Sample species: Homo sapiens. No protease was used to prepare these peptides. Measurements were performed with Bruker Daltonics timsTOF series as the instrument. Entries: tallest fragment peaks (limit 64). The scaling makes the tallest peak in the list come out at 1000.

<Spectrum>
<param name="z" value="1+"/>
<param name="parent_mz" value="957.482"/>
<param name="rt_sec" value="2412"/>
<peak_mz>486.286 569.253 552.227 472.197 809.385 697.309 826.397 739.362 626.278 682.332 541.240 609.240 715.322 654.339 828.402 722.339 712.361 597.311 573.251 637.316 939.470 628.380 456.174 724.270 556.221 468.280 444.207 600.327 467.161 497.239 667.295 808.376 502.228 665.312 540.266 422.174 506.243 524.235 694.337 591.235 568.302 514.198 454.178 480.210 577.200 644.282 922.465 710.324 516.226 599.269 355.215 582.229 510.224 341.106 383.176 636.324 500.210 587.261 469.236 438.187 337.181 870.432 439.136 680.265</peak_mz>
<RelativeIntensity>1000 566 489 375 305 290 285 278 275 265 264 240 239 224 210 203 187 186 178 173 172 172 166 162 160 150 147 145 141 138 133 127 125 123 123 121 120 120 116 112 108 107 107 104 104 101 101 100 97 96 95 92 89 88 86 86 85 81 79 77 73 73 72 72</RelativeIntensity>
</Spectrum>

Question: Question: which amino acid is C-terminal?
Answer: It is leucine or isoleucine (L/I).

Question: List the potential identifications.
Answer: IEDNPLGSL (near certain)

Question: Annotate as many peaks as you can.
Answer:
444.207,a4
456.174,int EDNP
468.280,y5-H2O
472.197,b4
486.286,y5
552.227,b5-NH3
569.253,b5
600.327,y6
654.339,a6
665.312,b6-NH3
682.332,b6
808.376,b8-H2O
939.470,precursor-H2O

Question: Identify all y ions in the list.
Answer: y5 and y6.